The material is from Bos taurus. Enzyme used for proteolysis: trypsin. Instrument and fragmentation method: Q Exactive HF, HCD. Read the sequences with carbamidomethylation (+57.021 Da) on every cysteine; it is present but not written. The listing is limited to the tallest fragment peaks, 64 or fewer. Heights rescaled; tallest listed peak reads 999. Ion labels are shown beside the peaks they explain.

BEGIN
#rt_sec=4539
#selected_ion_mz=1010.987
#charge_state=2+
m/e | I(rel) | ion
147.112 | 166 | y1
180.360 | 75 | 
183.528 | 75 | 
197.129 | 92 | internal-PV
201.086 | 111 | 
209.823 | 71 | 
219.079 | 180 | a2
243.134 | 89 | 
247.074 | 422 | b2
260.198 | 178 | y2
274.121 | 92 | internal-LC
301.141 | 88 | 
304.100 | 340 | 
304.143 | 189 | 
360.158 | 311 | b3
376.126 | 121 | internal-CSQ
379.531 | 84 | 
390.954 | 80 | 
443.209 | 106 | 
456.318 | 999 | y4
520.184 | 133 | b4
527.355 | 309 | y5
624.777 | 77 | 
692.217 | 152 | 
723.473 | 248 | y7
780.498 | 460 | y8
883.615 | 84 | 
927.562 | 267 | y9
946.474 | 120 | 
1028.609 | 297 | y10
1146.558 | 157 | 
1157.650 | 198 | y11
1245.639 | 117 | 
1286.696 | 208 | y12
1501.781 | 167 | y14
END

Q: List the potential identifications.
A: DMLCSQEETFGPVAPVIK
Probability: 0.99